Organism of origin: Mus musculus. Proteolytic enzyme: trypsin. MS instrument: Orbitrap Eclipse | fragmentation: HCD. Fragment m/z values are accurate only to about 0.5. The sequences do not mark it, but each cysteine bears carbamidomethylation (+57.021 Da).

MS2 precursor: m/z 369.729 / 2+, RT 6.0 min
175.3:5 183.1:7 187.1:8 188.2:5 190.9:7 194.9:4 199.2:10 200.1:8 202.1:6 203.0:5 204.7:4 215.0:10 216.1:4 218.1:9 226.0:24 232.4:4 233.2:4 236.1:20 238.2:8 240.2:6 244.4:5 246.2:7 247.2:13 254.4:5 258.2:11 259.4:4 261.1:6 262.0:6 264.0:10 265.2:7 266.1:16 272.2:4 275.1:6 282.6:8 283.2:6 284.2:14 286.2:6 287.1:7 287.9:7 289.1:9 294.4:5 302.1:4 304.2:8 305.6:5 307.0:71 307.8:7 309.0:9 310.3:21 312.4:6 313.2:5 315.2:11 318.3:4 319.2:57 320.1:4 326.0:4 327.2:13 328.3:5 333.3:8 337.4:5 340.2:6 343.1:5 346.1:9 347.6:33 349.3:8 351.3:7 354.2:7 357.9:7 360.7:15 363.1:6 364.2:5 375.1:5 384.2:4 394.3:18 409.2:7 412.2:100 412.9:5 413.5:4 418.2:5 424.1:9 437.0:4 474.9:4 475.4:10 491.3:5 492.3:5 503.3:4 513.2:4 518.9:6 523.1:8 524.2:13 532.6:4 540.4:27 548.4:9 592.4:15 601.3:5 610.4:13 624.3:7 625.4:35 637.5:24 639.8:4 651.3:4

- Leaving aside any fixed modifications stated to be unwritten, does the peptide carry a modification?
  No modifications to list.

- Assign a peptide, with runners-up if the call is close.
  TPKPPAK
Match probability: 0.99
Also possible: none

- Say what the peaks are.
  b2 = 199.2 | y2 = 218.1 | b3-NH3 = 310.3 | y3 = 315.2 | y6^2 = 319.2 | b3 = 327.2 | prec-H2O^2 = 360.7 | y4 = 412.2 | y5 = 540.4 | b6 = 592.4 | y6 = 637.5

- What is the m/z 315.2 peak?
  The ion y3 accounts for m/z 315.2: the last 3 residues (PAK), charge 1+.